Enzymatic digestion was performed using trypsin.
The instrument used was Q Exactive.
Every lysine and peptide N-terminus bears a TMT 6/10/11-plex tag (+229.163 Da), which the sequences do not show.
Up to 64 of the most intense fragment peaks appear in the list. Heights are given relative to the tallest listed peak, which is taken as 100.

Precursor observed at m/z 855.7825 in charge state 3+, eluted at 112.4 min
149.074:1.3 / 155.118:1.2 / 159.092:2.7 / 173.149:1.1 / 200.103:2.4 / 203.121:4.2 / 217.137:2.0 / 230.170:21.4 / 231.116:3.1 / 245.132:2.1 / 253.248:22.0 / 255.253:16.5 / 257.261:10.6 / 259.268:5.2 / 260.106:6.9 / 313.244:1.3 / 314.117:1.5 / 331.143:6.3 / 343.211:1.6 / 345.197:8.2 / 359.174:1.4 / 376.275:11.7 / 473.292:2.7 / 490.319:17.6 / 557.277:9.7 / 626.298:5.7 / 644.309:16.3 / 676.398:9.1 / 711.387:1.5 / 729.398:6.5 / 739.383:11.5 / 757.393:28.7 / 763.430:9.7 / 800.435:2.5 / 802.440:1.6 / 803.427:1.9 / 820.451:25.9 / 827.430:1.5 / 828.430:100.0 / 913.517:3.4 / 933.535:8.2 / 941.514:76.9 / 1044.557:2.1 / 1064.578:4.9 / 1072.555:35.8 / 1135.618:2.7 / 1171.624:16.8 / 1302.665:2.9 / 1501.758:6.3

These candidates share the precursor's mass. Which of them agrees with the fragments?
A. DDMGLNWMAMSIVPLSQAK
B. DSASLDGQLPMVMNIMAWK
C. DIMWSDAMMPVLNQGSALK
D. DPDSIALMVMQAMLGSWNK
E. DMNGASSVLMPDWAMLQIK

Option D. Match counts for b and y ions: 2 for A, 2 for B, 2 for C, 18 for D and 2 for E.

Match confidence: near certain
Matched peaks:
159.09  imm(W)
200.10  int. QA
203.12  int. MV-CO
217.14  int. LM-CO
230.17  whole tag
231.12  int. MV
245.13  int. LM
260.11  int. MQ
331.14  int. MQA
345.20  b1
359.17  int. VMQ
376.28  y1
473.29  y2-NH3
490.32  y2
557.28  b3
626.30  b4-H2O
644.31  b4
676.40  y3
729.40  a5
739.38  b5-H2O
757.39  b5
763.43  y4
800.44  a6
802.44  y5-H2O
803.43  y5-NH3
820.45  y5
828.43  b6
913.52  a7
933.54  y6
941.51  b7
1044.56  a8
1064.58  y7
1072.56  b8
1135.62  y8
1171.62  b9
1302.67  b10
1501.76  b12